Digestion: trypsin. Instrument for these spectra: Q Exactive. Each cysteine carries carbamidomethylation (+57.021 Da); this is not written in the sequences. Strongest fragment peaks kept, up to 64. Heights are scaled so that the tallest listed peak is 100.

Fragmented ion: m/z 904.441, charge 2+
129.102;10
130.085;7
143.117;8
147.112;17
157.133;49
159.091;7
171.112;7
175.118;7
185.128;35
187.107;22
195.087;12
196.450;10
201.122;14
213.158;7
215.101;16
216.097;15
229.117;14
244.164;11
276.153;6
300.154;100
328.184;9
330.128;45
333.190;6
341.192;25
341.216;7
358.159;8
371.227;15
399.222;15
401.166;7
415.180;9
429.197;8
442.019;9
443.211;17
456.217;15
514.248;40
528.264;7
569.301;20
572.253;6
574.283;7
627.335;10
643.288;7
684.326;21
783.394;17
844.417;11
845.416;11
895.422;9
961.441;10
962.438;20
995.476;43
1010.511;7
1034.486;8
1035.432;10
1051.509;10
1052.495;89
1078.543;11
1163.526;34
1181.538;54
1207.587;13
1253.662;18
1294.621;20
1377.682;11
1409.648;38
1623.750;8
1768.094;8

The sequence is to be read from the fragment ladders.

With m/z 904.441 and charge 2+, the precursor has a neutral mass of 1806.867 Da.

The y-ion series, read from the C-terminus, with a start of 19.018 (water plus a proton):
y1 147.112: +128.094 = K
y3 341.192: +194.080 = a gap that fits G + H (order open)
y4 456.217: +115.025 = D
y5 569.301: +113.084 = L/I
y6 684.326: +115.025 = D
y7 783.394: +99.068 = V
y9 995.476: +212.082 = a gap that fits D + P (order open)
y10 1052.495: +57.019 = G
y11 1181.538: +129.043 = E
y12 1294.621: +113.083 = L/I
y13 1409.648: +115.027 = D
y15 1623.750: +214.102 = a gap that fits D + V (order open)
Remaining mass between the last y ion and MH+: 184.12 = a gap that fits A + L/I (order open)

b series, read from the N-terminus, beginning at a proton (1.007):
b2 185.128: +184.121 = a gap that fits A + L/I (order open)
b3 300.154: +115.026 = D
b4 399.222: +99.068 = V
b5 514.248: +115.026 = D
b6 627.335: +113.087 = L/I

Sequence with mass gaps: [gap 184.121]DVDLEG[gap 212.082]VDLD[gap 194.080]K. Mass does not tell L from I, so L stands for either.

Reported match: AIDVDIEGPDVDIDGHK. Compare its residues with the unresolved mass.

- AI: calculated 184.121, observed 184.121
- PD: calculated 212.080, observed 212.082
- GH: calculated 194.080, observed 194.080
The whole peptide comes to 1806.864 Da, against 1806.867 measured.

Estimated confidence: 0.99
Ion assignments:
300.154,b_3
1052.495,y_10
1181.538,y_11
157.133,a_2
330.128,internal DVD
995.476,y_9
514.248,b_5
1409.648,y_13
185.128,b_2
1163.526,y_11-H2O
341.192,y_3
187.107,internal DV-CO
684.326,y_6
1294.621,y_12
569.301,y_5
783.394,y_7
443.211,internal IDVD
147.112,y_1
215.101,internal DV
371.227,a_4
456.217,y_4
399.222,b_4
201.122,internal ID-CO
229.117,internal ID
195.087,internal GH
627.335,b_6
129.102,y_1-H2O
415.180,internal DIEG
895.422,precursor-H2O 2+
328.184,internal IDV
358.159,internal DIE
1034.486,y_10-H2O
1623.750,y_15
401.166,internal DIDG
130.085,y_1-NH3